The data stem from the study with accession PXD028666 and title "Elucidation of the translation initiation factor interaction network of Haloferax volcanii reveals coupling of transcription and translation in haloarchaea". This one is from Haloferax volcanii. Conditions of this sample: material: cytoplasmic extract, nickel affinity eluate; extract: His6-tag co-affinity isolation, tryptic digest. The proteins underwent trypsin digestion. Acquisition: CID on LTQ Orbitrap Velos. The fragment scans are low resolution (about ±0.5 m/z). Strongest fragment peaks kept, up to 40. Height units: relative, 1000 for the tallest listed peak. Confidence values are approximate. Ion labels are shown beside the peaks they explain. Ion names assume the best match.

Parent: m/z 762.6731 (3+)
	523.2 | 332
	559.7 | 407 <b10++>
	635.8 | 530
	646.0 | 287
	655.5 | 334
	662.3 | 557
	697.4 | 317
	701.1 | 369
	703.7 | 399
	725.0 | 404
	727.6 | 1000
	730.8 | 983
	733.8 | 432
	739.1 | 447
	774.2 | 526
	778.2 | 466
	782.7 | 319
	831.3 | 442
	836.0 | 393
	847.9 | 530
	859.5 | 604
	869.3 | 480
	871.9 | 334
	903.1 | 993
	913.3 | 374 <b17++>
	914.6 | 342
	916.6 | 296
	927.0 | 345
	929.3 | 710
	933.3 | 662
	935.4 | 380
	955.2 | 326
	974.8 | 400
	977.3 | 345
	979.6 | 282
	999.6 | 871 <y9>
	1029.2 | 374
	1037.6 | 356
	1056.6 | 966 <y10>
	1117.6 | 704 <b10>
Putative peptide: MDDAVRQGDEIGGDYDSMIAK
Conf.: probable, 90%
PTMs: none
Calculated mass: 2284.9940 Da
Precursor error: +1.5 ppm
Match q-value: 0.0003
Precursor neutral mass: 2284.997 Da
Order not shown by the fragments: M1-E10, G13-S17, M18-K21